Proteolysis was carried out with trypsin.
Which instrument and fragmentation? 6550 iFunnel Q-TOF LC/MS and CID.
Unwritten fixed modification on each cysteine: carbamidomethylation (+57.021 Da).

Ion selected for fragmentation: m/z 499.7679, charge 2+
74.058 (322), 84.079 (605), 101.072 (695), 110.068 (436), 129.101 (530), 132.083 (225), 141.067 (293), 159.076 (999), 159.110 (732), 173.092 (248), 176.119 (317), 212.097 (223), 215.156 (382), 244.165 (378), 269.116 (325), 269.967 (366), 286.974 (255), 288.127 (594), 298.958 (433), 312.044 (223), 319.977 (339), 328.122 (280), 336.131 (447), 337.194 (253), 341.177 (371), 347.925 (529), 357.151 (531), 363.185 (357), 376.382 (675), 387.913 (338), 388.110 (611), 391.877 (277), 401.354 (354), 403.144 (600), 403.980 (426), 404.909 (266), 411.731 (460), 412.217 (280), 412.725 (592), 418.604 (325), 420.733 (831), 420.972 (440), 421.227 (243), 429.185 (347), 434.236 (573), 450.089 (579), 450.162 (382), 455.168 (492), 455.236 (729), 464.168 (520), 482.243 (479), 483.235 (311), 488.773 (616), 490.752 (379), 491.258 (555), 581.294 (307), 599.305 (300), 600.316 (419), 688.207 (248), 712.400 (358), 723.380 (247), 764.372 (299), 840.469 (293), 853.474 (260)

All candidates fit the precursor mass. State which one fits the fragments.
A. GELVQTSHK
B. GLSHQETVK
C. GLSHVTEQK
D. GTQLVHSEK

D, which is GTQLVHSEK.

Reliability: firm
Peak assignments:
- 84.079: immonium K-17
- 101.072: immonium Q
- 129.101: y1-18
- 141.067: b2-18
- 159.076: b2
- 363.185: y3
- 411.731: y7-18^2
- 412.217: y7-17^2
- 420.733: y7^2
- 482.243: y4-18
- 490.752: parent-18^2
- 491.258: parent-17^2
- 581.294: y5-18
- 599.305: y5
- 712.400: y6
- 723.380: b7
- 840.469: y7